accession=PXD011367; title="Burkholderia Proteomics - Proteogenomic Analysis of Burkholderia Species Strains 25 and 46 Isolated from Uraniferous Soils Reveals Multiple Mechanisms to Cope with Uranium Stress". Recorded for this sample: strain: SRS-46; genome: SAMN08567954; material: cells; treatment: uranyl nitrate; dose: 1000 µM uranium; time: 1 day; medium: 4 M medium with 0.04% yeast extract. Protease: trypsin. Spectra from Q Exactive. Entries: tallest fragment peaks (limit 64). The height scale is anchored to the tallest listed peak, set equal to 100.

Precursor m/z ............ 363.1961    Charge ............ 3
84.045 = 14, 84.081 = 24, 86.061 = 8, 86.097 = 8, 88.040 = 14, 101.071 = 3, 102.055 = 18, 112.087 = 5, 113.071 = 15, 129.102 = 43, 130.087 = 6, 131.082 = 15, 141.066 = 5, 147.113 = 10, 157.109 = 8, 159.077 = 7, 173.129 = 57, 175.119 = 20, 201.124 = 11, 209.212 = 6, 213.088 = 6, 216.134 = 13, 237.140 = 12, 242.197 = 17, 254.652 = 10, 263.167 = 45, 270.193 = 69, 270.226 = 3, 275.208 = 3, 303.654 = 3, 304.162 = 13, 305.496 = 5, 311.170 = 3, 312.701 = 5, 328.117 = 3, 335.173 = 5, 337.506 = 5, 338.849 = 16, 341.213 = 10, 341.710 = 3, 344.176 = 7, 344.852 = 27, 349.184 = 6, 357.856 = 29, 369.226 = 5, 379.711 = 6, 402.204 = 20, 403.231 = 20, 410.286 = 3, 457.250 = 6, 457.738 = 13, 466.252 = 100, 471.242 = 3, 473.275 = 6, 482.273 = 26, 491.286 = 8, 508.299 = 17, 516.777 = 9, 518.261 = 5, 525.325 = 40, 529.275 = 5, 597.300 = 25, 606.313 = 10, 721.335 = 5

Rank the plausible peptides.
RIPDDESKK (prob. 0.99)

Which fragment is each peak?
ion	m/z
y1	147.113
y2	275.208
y4	491.286
y5	606.313
y5^2	303.654
y6	721.335
b2	270.193
b4	482.273
b5	597.300
b8^2	471.242
y1-H2O	129.102
y1-NH3	130.087
y4-H2O	473.275
y4-H2O^2	237.140
b3-H2O^2	175.119
a2	242.197
internal PDD	328.117
Imm-E-H2O	84.045
Imm-K-NH3	84.081
Imm-L/I	86.097
Imm-D	88.040
Imm-E	102.055
Imm-R-NH3	112.087

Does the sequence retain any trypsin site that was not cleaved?
The missed-cleavage count is 2, with no cut after R1 and K8.

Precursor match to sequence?
Expected m/z 363.1963; deviation -0.4 ppm.

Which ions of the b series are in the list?
b2, b4, b5 and b8.